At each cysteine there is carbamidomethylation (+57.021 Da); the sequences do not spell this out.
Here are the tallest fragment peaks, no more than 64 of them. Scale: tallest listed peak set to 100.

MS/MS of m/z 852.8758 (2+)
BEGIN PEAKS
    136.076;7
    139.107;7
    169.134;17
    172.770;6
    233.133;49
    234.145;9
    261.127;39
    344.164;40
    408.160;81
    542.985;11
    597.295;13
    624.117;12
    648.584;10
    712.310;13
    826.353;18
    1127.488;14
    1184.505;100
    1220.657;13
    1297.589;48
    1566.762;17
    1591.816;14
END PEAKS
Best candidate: M[Oxidation]LM[Oxidation]IGDSVNDYESAK
Confidence in the match: 0.99
Chemical formula: C70H113N17O28S2; Monoisotopic mass: 1703.7382 Da; Share of listed intensity explained: 78%; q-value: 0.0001; Neutral mass: 1703.737 Da
Marked peaks: y5 (597.295) | y6 (712.310) | y7 (826.353) | y10 (1127.488) | y11 (1184.505) | y12 (1297.589) | b2 (261.127) | b3 (408.160) | b3-CH4SO (344.164) | a2 (233.133) | imm Y (136.076)

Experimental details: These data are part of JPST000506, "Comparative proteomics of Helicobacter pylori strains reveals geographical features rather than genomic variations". Sample details: organism: Helicobacter pylori. Protein cleavage by trypsin.